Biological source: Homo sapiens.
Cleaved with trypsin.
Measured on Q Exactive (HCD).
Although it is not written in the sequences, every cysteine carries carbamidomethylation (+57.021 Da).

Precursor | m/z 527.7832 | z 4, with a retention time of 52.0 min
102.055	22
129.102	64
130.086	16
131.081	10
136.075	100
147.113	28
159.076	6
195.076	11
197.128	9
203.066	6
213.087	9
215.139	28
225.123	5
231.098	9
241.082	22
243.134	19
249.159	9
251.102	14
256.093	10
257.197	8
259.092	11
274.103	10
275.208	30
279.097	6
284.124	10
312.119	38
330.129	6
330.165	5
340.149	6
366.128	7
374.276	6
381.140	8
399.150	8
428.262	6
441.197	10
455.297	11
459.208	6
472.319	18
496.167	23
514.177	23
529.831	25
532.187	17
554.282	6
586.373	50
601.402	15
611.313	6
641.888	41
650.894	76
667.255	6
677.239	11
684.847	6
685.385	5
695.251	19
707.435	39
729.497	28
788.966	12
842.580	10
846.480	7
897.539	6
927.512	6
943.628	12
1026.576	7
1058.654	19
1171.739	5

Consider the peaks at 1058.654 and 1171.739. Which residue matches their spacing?
For a gap of 113.085, the match is leucine or isoleucine (L/I), with residue mass 113.084.

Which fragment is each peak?
102.06 (a1) | 129.10 (y1-H2O) | 130.09 (y1-NH3) | 131.08 (internal-AS-CO) | 136.08 (Y immonium) | 147.11 (y1) | 159.08 (internal-AS) | 197.13 (internal-TI-H2O) | 203.07 (internal-SD) | 215.14 (internal-TI) | 225.12 (internal-LE-H2O) | 231.10 (a2) | 241.08 (b2-H2O) | 243.13 (internal-LE) | 251.10 (internal-DY-CO) | 256.09 (internal-ASD-H2O) | 257.20 (y2-H2O) | 259.09 (b2) | 274.10 (internal-ASD) | 275.21 (y2) | 279.10 (internal-DY) | 312.12 (b3-H2O) | 330.13 (b3) | 330.17 (internal-LDT) | 366.13 (internal-SDY) | 374.28 (y3) | 399.15 (b4-H2O) | 455.30 (internal-KNLV) | 459.21 (internal-ELDT) | 472.32 (y8 2+) | 514.18 (b5-H2O) | 529.83 (y9 2+) | 532.19 (b5) | 586.37 (y10 2+) | 601.40 (y5) | 641.89 (y11-H2O 2+) | 650.89 (y11 2+) | 667.26 (a6) | 677.24 (b6-H2O) | 695.25 (b6) | 707.44 (y12 2+) | 729.50 (y6) | 788.97 (y13 2+) | 842.58 (y7) | 846.48 (y14 2+) | 943.63 (y8) | 1058.65 (y9) | 1171.74 (y10)

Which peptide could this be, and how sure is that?
1. EEASDYLELDTIKNLVKK (confidence 0.99)

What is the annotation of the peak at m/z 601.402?
The ion y5 accounts for m/z 601.402: the last 5 residues (NLVKK), charge 1+.